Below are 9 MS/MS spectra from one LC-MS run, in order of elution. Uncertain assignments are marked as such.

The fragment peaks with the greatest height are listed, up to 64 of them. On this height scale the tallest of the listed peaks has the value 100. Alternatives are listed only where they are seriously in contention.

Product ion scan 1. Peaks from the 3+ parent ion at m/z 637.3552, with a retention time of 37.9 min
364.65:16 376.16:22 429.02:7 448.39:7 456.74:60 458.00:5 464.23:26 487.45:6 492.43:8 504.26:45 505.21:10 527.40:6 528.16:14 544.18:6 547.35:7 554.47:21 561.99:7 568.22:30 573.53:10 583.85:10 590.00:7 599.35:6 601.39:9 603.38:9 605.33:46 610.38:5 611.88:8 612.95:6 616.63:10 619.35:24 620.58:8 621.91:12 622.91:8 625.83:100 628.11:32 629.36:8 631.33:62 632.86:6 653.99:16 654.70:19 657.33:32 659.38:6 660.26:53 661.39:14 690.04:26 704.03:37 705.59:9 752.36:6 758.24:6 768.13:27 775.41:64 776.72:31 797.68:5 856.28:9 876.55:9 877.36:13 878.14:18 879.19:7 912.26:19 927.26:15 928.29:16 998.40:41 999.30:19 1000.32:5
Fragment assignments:
y1 +K(tmt): 376.16
y2 +Q: 504.26
y3 +V: 603.38
y4 +G: 660.26
y5 +D: 775.41
y6 +H: 912.26
y6 2+: 456.74
y7 2+ +A: 492.43
y13 2+: 776.72
b4: 657.33
b6 +AQ: 856.28
b7 +A: 927.26
b7 2+: 464.23
b8 +A: 998.40
b9 2+ +H: 568.22
b10 2+ +D: 625.83
b11 2+ +G: 654.70
b12 2+ +V: 704.03
y5-NH3: 758.24
b3 or y8 2+: 528.16
b13 2+ or y13-H2O 2+: 768.13
precursor-H2O 3+: 631.33
y2 iso1: 505.21
y4 iso1: 661.39
b8 iso1: 999.30
Match: (tmt)-QVAEAQAAHDGVQK(tmt)
Match confidence: 99%
Calculated monoisotopic mass: 1909.0423 Da
Matched intensity: 64%
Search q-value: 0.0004
From protein: Ciliary rootlet coiled-coil protein 2 (Crocc2, F6XLV1)
Neutral mass: 1909.044 Da

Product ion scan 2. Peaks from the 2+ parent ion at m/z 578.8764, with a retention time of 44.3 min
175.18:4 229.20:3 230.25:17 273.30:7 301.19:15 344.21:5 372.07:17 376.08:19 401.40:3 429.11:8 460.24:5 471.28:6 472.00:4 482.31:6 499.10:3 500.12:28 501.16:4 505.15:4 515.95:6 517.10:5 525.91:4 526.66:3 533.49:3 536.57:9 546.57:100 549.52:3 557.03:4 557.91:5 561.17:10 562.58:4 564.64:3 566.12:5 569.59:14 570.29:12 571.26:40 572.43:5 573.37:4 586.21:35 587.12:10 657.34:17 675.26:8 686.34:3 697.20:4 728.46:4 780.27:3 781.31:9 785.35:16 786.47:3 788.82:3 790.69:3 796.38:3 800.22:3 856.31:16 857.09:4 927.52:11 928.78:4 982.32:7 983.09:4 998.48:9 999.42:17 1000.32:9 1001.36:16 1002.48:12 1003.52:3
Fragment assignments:
y1 +K(tmt): 376.08
y3 +PL: 586.21
y4 +A: 657.34
y5 +A: 728.46
y6 +G: 785.35
y7 +A: 856.31
b1 +(tmt)-A: 301.19
b2 +A: 372.07
b3 +G: 429.11
b4 +A: 500.12
b5 +A: 571.26
b7 +PL: 781.31
y2-H2O: 471.28
a2: 344.21
precursor-H2O 2+: 569.59
b4 iso1: 501.16
b5 iso1: 572.43
y3 iso1: 587.12
y6 iso1: 786.47
Match: (tmt)-AAGAAPLK(tmt)
Match confidence: 99%
Calculated monoisotopic mass: 1155.7381 Da
Matched intensity: 43%
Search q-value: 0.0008
From protein: Protein bassoon (Bsn, O88737)
Neutral mass: 1155.738 Da

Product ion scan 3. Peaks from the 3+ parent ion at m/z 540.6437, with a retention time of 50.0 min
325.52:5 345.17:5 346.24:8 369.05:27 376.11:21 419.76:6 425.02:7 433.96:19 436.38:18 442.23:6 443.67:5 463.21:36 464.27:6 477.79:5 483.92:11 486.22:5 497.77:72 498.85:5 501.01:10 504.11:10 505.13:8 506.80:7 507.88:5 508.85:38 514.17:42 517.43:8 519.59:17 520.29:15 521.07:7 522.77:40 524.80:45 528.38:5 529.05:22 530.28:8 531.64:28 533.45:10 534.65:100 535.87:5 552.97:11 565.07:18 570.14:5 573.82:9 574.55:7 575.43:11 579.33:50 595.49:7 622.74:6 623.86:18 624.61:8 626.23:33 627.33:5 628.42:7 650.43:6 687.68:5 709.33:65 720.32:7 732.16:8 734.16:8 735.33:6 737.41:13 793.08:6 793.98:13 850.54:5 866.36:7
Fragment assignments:
y1 +K(tmt): 376.11
y2 +S: 463.21
y3 +Y: 626.23
b4: 650.43
b5 +S: 737.41
b6 2+ +E: 433.96
b7 2+ +Q: 497.77
b9 2+ +YS: 622.74
b3 or b8 2+: 579.33
precursor-H2O 3+: 534.65
y2 iso1: 464.27
y3 iso1: 627.33
Match: (tmt)-LVHASEQYSK(tmt)
Match confidence: 99%
Calculated monoisotopic mass: 1618.9085 Da
Matched intensity: 35%
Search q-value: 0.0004
Neutral mass: 1618.909 Da

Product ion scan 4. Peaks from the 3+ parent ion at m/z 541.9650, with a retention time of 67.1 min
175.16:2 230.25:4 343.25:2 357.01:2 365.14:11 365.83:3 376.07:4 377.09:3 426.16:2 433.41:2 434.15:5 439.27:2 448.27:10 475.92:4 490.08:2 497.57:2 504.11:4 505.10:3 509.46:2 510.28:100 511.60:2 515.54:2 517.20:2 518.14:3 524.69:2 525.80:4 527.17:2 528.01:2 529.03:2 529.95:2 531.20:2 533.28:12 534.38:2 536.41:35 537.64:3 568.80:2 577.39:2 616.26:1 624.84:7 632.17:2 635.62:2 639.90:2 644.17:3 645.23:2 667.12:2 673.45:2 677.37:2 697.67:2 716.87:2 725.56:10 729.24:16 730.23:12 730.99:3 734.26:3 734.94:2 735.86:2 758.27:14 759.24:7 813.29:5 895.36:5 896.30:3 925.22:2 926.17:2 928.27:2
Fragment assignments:
y4: 504.11
y6 +PQ: 729.24
y6 2+: 365.14
b4: 644.17
b5 +N: 758.27
b6 +H: 895.36
b6 2+: 448.27
b11 2+: 725.56
y9-H2O 2+: 531.20
b5 iso1: 759.24
b6 iso1: 896.30
Match: (tmt)-FPAVNHPQSLER
Match confidence: 95%
Calculated monoisotopic mass: 1622.8732 Da
Matched intensity: 23%
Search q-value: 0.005
Neutral mass: 1622.873 Da

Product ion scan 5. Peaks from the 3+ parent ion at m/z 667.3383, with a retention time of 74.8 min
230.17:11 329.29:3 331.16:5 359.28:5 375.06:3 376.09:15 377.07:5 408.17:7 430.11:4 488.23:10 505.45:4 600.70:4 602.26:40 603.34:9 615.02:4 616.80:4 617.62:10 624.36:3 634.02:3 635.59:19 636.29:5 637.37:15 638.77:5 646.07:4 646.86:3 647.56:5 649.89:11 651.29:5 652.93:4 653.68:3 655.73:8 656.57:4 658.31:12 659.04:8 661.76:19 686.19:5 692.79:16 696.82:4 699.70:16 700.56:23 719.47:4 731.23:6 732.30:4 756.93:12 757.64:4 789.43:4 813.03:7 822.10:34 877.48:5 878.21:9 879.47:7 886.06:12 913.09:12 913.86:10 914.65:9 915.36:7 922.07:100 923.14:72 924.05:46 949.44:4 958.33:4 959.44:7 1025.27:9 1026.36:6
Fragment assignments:
y1 +K(tmt): 376.09
y3 +PE: 602.26
y8 2+: 635.59
y9 2+ +N: 692.79
y10 2+ +E: 756.93
b4: 731.23
b5 +F: 878.21
b6 +F: 1025.27
b9 2+ +C(cam)GR: 699.70
a1: 331.16
y1 iso1: 377.07
y3 iso1: 603.34
b6 iso1: 1026.36
Match: (tmt)-EEENFFC(cam)GRPEK(tmt)
Match confidence: 99%
Calculated monoisotopic mass: 1998.9875 Da
Matched intensity: 23%
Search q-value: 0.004
Neutral mass: 1998.993 Da

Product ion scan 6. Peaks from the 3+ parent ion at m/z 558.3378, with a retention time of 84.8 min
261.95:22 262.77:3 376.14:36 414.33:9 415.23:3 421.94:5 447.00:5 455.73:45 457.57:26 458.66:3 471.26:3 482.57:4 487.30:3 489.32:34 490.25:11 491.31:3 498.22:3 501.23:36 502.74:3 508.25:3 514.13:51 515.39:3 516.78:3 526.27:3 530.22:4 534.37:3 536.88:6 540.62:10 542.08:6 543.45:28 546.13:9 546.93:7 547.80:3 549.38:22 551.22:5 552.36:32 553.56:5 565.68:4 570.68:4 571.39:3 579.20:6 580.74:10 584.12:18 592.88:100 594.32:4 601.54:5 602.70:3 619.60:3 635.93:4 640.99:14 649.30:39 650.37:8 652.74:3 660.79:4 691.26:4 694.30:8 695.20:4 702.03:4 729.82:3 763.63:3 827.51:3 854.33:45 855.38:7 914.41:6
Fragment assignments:
y1 +K(tmt): 376.14
y2 +I: 489.32
b3 +(tmt)-SPG: 471.26
b7: 827.51
b8 +S: 914.41
b8 2+: 457.57
b10 2+ +NG: 543.45
b11 2+ +V: 592.88
b12 2+ +I: 649.30
y9-H2O 2+: 549.38
b11-H2O 2+: 584.12
b7 2+ or b2: 414.33
precursor-H2O 3+: 552.36
y2 iso1: 490.25
Match: (tmt)-SPGSVAVSNGVIK(tmt)
Match confidence: 65%
Other candidates: (tmt)-ELEQREGLLK(tmt) [5%]
Different peptides fit this precursor.
Neutral mass: 1671.992 Da

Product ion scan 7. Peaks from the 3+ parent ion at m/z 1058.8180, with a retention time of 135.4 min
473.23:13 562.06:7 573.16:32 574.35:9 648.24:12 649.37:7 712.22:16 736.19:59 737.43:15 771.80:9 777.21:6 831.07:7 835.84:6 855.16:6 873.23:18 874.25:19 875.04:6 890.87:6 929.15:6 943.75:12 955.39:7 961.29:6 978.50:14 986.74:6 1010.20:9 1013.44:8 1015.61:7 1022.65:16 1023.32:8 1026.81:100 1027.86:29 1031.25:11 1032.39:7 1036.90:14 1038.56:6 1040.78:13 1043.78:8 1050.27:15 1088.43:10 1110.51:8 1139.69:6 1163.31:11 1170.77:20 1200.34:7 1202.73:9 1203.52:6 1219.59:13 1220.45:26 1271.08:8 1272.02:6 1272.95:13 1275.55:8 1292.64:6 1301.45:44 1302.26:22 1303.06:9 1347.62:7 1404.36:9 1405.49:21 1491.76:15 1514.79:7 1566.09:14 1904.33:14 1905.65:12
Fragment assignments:
y5: 573.16
y6 +Y: 736.19
y16 2+: 986.74
y17 2+ +D: 1043.78
b3 +(tmt)-TAC(cam): 562.06
b6 +PTI: 873.23
b8 +TN: 1088.43
b18 2+: 1170.77
b19 2+ +V: 1220.45
b20 2+ +Y: 1301.45
b16-H2O 2+: 1023.32
b20-H2O 2+: 1292.64
b22-H2O 2+: 1405.49
b24-H2O 2+: 1491.76
y5 iso1: 574.35
Match: (tmt)-TAC(cam)PTITNDPDC(cam)QSLC(cam)FEVYPETAR
Match confidence: 90%
Calculated monoisotopic mass: 3173.4307 Da
Matched intensity: 33%
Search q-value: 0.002
Neutral mass: 3173.432 Da

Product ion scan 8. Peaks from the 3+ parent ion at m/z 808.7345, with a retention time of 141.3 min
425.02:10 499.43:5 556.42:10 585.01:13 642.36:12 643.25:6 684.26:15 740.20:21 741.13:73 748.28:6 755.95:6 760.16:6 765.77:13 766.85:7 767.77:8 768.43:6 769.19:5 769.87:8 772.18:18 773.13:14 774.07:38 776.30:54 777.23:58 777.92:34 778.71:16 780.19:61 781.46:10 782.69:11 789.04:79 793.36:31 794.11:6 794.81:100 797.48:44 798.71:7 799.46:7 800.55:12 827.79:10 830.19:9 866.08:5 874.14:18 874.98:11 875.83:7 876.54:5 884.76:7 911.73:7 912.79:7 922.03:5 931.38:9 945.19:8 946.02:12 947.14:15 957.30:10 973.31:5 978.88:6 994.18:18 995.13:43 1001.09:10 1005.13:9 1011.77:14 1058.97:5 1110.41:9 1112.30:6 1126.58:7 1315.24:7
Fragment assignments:
y3 +YSR: 425.02
y4 +C(cam): 585.01
y6 +C(cam)E: 874.14
y7 +A: 945.19
y12 2+: 777.92
b5: 772.18
b8 +PQL: 1110.41
b10 2+ +QQ: 684.26
b11 2+ +L: 740.20
b12 2+ +A: 776.30
y15-H2O 2+: 931.38
y6 iso1: 874.98
Match: (tmt)-LDSLNPQLQQLAC(cam)EC(cam)YSR
Match confidence: 90%
Calculated monoisotopic mass: 2423.1776 Da
Matched intensity: 20%
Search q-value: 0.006
From protein: Proline-, glutamic acid- and leucine-rich protein 1 (Pelp1, Q9DBD5)
Neutral mass: 2423.182 Da

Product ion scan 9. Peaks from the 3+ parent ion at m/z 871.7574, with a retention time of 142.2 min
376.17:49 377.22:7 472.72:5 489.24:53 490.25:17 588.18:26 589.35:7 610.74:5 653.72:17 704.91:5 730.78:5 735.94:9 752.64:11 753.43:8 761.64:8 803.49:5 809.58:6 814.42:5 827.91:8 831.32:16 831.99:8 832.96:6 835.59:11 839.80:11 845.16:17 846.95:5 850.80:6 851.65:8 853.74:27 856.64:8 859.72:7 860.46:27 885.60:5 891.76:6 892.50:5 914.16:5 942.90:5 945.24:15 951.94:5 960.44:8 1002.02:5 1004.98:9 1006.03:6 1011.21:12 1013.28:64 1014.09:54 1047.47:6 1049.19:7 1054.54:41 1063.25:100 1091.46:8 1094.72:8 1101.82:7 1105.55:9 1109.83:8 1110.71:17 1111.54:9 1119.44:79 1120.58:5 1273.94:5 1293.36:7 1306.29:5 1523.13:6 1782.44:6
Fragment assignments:
y1 +K(tmt): 376.17
y2 +L: 489.24
y3 +V: 588.18
y5 +NE: 831.32
y6 +E: 960.44
y7 +M: 1091.46
b6: 945.24
b7 +C(cam): 1105.55
b9 +NS: 1306.29
b9 2+: 653.72
b11 2+ +SE: 761.64
b13 +ME: 1782.44
b15 2+ +NE: 1013.28
b16 2+ +V: 1063.25
b17 2+ +L: 1119.44
b11-H2O 2+: 752.64
b17-H2O 2+: 1110.71
y1 iso1: 377.22
y2 iso1: 490.25
y3 iso1: 589.35
Match: (tmt)-GTWEELC(cam)NSSEMENEVLK(tmt)
Match confidence: 99%
Calculated monoisotopic mass: 2612.2504 Da
Matched intensity: 55%
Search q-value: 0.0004
From protein: Fatty acid CoA ligase Acsl3 (Acsl3, Q9CZW4)
Neutral mass: 2612.250 Da

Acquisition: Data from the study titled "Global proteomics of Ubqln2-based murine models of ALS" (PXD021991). Species in the dataset: Homo sapiens and Mus musculus. The study asks how loss or mutation of the proteasome shuttle UBQLN2, linked to familial ALS/FTD, changes the proteome of mouse neural tissue. This dataset is one TMT10-plex of hippocampus from Ubqln2 knockout and wild-type littermate male mice. It was split into 12 high-pH reversed-phase fractions, each analysed by SPS-MS3. Conditions of this sample: material: hippocampus; tmt channels: Ubqln2 knockout and wild type littermates mixed; method: TMT10-plex SPS-MS3, Orbitrap Fusion; fraction: 10. Digestion of the proteins employed trypsin. The method of fragmentation was CID. Fragments were measured at unit resolution, so match them within 0.5 m/z.